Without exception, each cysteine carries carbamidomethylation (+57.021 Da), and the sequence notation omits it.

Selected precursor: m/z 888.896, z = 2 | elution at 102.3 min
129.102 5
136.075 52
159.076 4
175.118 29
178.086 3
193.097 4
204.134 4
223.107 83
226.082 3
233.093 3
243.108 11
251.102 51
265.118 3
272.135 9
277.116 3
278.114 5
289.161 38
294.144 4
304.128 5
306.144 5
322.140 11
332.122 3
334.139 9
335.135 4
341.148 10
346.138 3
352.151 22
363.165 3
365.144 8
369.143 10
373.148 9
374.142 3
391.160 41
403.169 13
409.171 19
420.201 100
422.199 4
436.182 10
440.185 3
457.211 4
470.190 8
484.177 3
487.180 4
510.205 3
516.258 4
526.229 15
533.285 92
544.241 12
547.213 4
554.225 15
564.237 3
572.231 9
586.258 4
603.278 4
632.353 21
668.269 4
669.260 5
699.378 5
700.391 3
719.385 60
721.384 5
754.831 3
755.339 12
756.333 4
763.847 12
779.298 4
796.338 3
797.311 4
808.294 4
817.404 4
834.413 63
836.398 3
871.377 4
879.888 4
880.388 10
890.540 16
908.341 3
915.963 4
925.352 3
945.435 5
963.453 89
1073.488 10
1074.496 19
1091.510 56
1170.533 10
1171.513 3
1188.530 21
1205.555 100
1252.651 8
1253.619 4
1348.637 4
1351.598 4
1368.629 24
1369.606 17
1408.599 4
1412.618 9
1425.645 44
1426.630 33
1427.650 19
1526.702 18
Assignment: SYTGYNQEDSVIMNR
Match confidence: 0.99
Molecular formula: C74H113N21O28S
Share of listed intensity explained: 76%
Taxon: Homo sapiens
Neutral mass: 1775.777 Da
Residues the ladder does not order: S1-Y2
Annotated peaks: 175.118 = y1; 289.161 = y2; 420.201 = y3; 533.285 = y4; 632.353 = y5; 719.385 = y6; 834.413 = y7; 963.453 = y8; 1091.510 = y9; 1205.555 = y10; 603.278 = y10++; 1368.629 = y11; 1425.645 = y12; 763.847 = y13++; 251.102 = b2; 352.151 = b3; 409.171 = b4; 572.231 = b5; 272.135 = y2-NH3; 516.258 = y4-NH3; 945.435 = y8-H2O; 1188.530 = y10-NH3; 1351.598 = y11-NH3; 755.339 = y13-NH3++; 233.093 = b2-H2O; 334.139 = b3-H2O; 391.160 = b4-H2O; 554.225 = b5-H2O; 668.269 = b6-H2O; 797.311 = b7-NH3; 223.107 = a2; 544.241 = a5; 879.888 = prec-H2O++; 880.388 = prec-NH3++; 159.076 = internal TG; 243.108 = internal NQ; 265.118 = internal YT; 278.114 = internal YN; 304.128 = internal YTG-H2O; 322.140 = internal YTG; 335.135 = internal GYN; 436.182 = internal TGYN; 487.180 = internal NQED; 136.075 = imm(Y)

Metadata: The sample was sourced from Homo sapiens. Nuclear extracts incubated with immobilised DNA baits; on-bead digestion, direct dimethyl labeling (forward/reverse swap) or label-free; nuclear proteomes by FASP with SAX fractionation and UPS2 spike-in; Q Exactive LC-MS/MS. Conditions of this sample: strain: K562; treatment: none (nuclear proteome); extract: nuclear extract, FASP digest; method: label-free, SAX fractionation; fraction: SAX pH 8. Peptides were fragmented with HCD.